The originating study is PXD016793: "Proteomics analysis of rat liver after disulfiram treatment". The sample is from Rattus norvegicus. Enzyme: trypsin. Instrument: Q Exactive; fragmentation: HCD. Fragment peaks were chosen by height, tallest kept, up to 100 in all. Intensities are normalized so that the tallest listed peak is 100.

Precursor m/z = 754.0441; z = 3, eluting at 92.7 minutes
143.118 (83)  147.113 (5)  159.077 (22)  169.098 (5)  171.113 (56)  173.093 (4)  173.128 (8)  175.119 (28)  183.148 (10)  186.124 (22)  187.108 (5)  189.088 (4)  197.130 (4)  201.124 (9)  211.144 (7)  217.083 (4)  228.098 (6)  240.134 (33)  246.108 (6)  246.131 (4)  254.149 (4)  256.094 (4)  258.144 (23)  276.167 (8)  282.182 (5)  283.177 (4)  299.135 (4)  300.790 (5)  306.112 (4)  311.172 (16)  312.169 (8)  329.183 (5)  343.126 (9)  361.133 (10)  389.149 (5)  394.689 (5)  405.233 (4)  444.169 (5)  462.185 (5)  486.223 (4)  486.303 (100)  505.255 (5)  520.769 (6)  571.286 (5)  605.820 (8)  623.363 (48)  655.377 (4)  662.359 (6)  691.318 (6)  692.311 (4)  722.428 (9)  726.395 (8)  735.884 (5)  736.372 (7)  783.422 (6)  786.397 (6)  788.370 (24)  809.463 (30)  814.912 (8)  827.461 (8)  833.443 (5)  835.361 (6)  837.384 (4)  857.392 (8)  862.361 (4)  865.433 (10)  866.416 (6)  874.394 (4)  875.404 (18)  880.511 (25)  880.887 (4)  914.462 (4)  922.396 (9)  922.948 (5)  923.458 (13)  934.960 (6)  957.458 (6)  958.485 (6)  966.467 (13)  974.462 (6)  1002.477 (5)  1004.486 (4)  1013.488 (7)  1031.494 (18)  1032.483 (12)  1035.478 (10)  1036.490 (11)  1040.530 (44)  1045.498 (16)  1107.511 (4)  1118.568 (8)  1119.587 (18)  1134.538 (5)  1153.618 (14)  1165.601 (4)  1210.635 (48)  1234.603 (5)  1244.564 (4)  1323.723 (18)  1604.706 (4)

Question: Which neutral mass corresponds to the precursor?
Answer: The expression (m/z − 1.00728) × 3 evaluates to 2259.110 Da.

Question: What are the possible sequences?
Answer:
* AVSASDTGTM[Oxidation]LGLC[Carbamidomethyl]ASVHPLTR (confidence 99%)

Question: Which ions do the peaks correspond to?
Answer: 175.119 -> y1, 276.167 -> y2, 486.303 -> y4, 623.363 -> y5, 722.428 -> y6, 809.463 -> y7, 405.233 -> y7 2+, 880.511 -> y8, 1040.530 -> y9, 520.769 -> y9 2+, 1153.618 -> y10, 1210.635 -> y11, 605.820 -> y11 2+, 1323.723 -> y12, 662.359 -> y12 2+, 735.884 -> y13 2+, 786.397 -> y14 2+, 814.912 -> y15 2+, 865.433 -> y16 2+, 922.948 -> y17 2+, 966.467 -> y18 2+, 1045.498 -> y20 2+, 171.113 -> b2, 258.144 -> b3, 329.183 -> b4, 1107.511 -> b12, 186.124 -> y3-H2O 2+, 833.443 -> y16-CH4SO 2+, 957.458 -> y18-H2O 2+, 1036.490 -> y20-H2O 2+, 240.134 -> b3-H2O, 311.172 -> b4-H2O, 1032.483 -> b11-H2O, 143.118 -> a2, 159.077 -> SA internal, 169.098 -> VS-H2O internal, 183.148 -> PL-CO internal, 187.108 -> VS internal, 189.088 -> DT-CO internal, 211.144 -> PL internal, 217.083 -> DT internal, 228.098 -> SAS-H2O internal, 246.108 -> SAS internal, 306.112 -> GTM[Oxidation] internal, 361.133 -> SASD internal

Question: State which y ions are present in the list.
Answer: y1, y2, y4, y5, y6, y7, y8, y9, y10, y11, y12, y13, y14, y15, y16, y17, y18 and y20.

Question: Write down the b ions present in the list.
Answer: b2, b3, b4 and b12.

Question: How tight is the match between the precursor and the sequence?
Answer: The calculated value is m/z 754.0402, and the resulting error is +5.2 ppm.

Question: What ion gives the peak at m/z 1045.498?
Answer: Identity of m/z 1045.498: y20 2+ - the last 20 residues (SASDTGTMLGLCASVHPLTR), charge 2+.